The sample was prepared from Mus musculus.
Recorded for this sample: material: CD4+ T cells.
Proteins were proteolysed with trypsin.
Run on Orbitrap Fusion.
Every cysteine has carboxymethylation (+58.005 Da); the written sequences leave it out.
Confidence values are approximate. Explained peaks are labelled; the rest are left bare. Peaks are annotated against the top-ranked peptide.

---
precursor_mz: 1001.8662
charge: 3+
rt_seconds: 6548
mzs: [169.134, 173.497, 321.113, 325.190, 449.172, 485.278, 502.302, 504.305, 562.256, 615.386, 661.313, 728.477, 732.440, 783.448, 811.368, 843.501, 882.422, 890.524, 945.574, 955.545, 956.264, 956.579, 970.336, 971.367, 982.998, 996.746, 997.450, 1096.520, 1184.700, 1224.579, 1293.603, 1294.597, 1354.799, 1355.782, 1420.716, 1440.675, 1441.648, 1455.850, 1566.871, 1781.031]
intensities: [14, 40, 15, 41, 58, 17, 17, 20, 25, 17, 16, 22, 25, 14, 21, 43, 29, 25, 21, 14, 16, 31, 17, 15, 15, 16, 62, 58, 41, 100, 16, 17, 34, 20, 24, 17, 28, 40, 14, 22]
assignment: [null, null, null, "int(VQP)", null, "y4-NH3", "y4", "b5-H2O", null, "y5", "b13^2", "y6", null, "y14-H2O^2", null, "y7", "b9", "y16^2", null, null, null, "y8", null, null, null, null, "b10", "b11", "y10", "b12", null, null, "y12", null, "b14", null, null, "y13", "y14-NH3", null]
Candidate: AHVTLGCAADVQPVQTGLDLLDILQQVK (99%)
Modifications: only the fixed ones
Formula: C131H219N35O43S
Monoisotopic mass: 3002.5747 Da
Share of listed intensity explained: 61%
Bonds covered: 14 of 27
Protein: 2',3'-cyclic-nucleotide 3'-phosphodiesterase (Cnp, P16330)
Residues: 328-355
Protein's organism: Mus musculus
Neutral mass: 3002.577 Da